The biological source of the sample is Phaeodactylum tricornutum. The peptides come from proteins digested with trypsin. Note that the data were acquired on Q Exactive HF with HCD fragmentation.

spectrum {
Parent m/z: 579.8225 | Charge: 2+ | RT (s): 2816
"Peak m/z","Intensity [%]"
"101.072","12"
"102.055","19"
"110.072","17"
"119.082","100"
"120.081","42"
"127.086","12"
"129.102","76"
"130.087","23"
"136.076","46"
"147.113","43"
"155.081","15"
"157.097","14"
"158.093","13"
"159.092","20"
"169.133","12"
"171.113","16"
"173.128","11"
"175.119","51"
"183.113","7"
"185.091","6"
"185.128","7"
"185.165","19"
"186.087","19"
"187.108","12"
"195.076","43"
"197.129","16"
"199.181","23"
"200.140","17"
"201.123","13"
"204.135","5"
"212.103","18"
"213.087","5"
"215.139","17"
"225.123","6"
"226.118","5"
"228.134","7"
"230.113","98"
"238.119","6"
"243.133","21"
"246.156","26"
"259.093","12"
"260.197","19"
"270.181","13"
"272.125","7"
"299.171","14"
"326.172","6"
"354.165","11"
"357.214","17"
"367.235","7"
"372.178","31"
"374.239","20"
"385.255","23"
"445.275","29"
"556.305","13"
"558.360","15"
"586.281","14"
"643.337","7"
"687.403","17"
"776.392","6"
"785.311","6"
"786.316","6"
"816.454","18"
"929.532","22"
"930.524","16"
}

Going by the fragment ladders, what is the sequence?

The precursor appears at m/z 579.8225 with charge 2+; its neutral mass is 1157.630 Da.

Beginning at water plus a proton (19.018), read the y ions from the C-terminus:
y1 147.113: +128.095 = K
y2 260.197: +113.084 = L/I
y3 374.239: +114.042 = N
y4 445.275: +71.036 = A
y5 558.360: +113.085 = L/I
y6 687.403: +129.043 = E
y8 929.532: +242.129 = a gap that fits E + L/I, or K + N (order open)
Mass difference, last y ion to MH+: 229.11 = a gap that fits Q + T (order open)

What the steps support is [229.11][242.129]ELANLK; they leave the rest open. Each L may be isoleucine.

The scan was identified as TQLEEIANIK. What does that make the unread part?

Gap 229.11 -> TQ (229.106)
Gap 242.129 -> LE (242.127)
Calculated mass 1157.629 Da; observed 1157.630 Da.

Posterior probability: 0.99
Peaks accounted for: immonium Q (101.07), immonium E (102.06), y1-H2O (129.10), y1-NH3 (130.09), y1 (147.11), b2-H2O (212.10), b2-NH3 (213.09), b2 (230.11), y2 (260.20), int. IAN (299.17), b3-NH3 (326.17), int. LEE-H2O (354.17), y3-NH3 (357.21), int. LEE (372.18), y3 (374.24), y4 (445.28), y5 (558.36), y6 (687.40), y8 (929.53)